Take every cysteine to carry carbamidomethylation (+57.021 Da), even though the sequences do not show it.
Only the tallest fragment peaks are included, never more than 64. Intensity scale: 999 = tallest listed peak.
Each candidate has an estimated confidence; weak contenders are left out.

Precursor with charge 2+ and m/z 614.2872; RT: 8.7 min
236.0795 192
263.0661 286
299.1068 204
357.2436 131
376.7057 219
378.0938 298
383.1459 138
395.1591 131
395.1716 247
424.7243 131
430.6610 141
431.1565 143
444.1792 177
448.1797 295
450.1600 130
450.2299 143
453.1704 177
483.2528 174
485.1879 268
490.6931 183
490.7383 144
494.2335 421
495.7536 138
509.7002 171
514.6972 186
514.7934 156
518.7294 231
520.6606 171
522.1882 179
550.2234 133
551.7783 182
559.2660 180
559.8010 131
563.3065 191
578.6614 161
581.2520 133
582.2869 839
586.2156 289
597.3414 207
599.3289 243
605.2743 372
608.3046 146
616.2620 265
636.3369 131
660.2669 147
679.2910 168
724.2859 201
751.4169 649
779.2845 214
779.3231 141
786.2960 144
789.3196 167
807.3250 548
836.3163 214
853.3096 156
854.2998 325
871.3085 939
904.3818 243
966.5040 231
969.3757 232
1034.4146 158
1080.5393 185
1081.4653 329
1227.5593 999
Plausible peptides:
1. M[+15.9949]DDVHQEPLK	99%
Mods: oxidation on M1; Explained intensity: 45%; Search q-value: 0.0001; Source protein: ADAM metallopeptidase domain 9 (ADAM9, A0ABI0NXJ6); Measured neutral mass: 1226.560 Da; Residues the ladder does not order: H5-E7, P8-L9
What each peak is:
  263.07 b2
  357.24 y3
  378.09 b3
  483.25 y8 2+
  494.23 internal-VHQE
  550.22 b5-CH4SO
  582.29 prec-CH4SO 2+
  605.27 prec-H2O 2+
  724.29 b6-H2O
  751.42 y6
  807.33 b7-CH4SO
  853.31 b7-H2O
  854.30 b7-NH3
  871.31 b7
  1080.54 y9
  1081.47 b9
  1227.56 prec

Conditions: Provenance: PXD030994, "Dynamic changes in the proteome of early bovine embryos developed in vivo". This one is from Bos taurus. The study follows proteome changes across preimplantation development of bovine embryos produced in vivo in superovulated, inseminated donor cows. Pools of embryos at successive stages (8-12 cell, morula, compact morula, blastocyst in these runs) were compared by label-free spectral counting, with pairwise comparisons between consecutive stages. Recorded for this sample: strain: Holstein (donor dams); material: pooled embryos; setting: developed in vivo; time: blastocyst. The proteins underwent trypsin digestion. For these measurements the instrument was timsTOF Pro.